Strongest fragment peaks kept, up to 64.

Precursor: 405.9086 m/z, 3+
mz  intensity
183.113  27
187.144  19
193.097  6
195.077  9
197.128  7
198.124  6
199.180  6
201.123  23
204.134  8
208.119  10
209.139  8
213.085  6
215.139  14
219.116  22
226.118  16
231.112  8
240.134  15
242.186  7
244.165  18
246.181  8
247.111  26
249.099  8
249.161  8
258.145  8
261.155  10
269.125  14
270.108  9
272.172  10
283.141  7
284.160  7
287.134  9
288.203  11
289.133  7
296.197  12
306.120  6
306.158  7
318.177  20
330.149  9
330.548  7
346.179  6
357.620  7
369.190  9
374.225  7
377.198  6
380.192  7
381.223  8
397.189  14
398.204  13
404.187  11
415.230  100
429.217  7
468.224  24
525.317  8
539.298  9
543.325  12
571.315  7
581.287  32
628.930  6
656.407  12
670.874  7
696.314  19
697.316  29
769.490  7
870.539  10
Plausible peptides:
1. VM[Oxidation]VTLLKPGNK [99%]
Modifications: oxidation on M2; Calculated mass: 1214.7057 Da; Share of listed intensity explained: 36%; Backbone bonds with an ion: 8 of 10; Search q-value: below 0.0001; From protein: Multidrug resistance protein, AcrA/AcrE family (CT1288, Q8KCW9); Location: 323-333; Organism: Chlorobaculum tepidum; Residues the ladder does not order: V1-M2, N10-K11
Annotated peaks: {"y4": 415.230, "b2-CH4SO": 183.113, "b2": 247.111, "a2": 219.116, "y3": 318.177, "int(PGN)": 269.125, "y4-NH3": 398.204, "y6": 656.407, "y5": 543.325, "y8": 870.539, "y2": 261.155, "y4 2+": 208.119, "y7": 769.490, "b4-H2O": 429.217, "b3": 346.179}

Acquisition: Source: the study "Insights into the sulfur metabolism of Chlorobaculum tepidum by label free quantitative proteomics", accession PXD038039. Sample origin: Chlorobaculum tepidum TLS. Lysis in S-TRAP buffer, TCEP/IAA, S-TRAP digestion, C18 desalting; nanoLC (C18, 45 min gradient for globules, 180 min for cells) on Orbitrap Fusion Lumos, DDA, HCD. Protein digestion was performed with trypsin. Fragmentation method: HCD.